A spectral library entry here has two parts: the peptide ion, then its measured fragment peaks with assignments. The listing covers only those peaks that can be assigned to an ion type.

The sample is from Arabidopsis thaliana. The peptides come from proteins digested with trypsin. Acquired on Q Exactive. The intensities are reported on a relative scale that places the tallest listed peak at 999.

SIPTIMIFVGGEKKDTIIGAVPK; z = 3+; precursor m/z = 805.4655
443.235[173] "internal PTIM"
521.319[21] "y10++"
556.321[96] "internal PTIMI"
584.372[48] "y6"
678.411[23] "y13++"
703.388[74] "internal PTIMIF"
706.915[127] "y14++"
738.762[862] "y21+++"
756.447[148] "b7"
798.505[68] "y8"
829.979[505] "y16++"
859.482[33] "b16++"
886.523[447] "y17++"
913.543[78] "y9"
952.044[776] "y18++"
984.551[43] "b9-H2O"
1008.586[665] "y19++"
1041.645[66] "y10"
1059.112[491] "y20++"
1107.640[999] "y21++"
1412.821[291] "y14"
1511.873[121] "y15"
Confidence: 0.99

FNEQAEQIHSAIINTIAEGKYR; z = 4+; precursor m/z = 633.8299
391.160[64] "b3"
523.300[222] "y4"
526.282[60] "y9++"
619.288[44] "b11-H2O++"
652.345[252] "y5"
672.031[148] "y18+++"
723.378[999] "y6"
778.417[49] "y14-NH3++"
786.939[207] "y14++"
836.470[326] "y7"
843.474[24] "y15++"
907.504[48] "y16++"
937.515[190] "y8"
1007.543[165] "y18++"
1034.536[105] "y9-NH3"
1051.557[382] "y9"
1089.546[126] "b20-NH3++"
1164.643[132] "y10"
1435.796[173] "y13"
Confidence: 0.99